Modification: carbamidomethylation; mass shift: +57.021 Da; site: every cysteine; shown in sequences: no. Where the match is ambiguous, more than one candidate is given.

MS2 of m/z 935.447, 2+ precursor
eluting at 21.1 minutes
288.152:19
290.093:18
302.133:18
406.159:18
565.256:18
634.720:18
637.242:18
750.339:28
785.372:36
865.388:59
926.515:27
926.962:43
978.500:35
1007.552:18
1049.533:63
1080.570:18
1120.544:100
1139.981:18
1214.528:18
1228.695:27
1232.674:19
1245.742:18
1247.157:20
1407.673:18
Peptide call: AESSDFIAAIDQGTTSTR
Reliability: 90%
Intensity explained: 44%
Annotation:
- b6, 637.242
- b7, 750.339
- y8, 865.388
- y9, 978.500
- y10, 1049.533
- y11, 1120.544

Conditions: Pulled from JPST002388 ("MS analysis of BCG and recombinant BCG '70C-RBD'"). Sample conditions: organism: Mycobacterium bovis BCG; medium: Sauton medium; extract: SDS-PAGE gel band, in-gel trypsin digest. Proteolysis: trypsin. The mass spectrometer was TripleTOF 5600.